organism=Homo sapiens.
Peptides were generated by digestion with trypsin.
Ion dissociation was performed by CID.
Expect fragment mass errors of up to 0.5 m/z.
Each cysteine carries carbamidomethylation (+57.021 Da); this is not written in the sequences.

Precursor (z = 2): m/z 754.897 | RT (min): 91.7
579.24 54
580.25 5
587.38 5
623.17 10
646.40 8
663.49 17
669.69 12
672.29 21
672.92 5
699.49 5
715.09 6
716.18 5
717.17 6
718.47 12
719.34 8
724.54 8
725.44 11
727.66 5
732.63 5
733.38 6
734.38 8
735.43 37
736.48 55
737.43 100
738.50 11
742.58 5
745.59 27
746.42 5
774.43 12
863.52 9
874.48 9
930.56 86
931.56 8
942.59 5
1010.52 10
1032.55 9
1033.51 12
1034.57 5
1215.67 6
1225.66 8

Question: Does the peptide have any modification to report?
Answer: Negative.

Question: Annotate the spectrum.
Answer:
m/z 579.24: y5
m/z 735.43: y6
m/z 863.52: y7
m/z 1010.52: y8
m/z 1225.66: y10
m/z 646.40: b6
m/z 774.43: b7
m/z 930.56: b8
m/z 1215.67: b11
m/z 718.47: y6-NH3
m/z 580.25: y5 isotope
m/z 931.56: b8 isotope

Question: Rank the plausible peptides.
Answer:
#1 AVISQFQRPSTQF (0.99)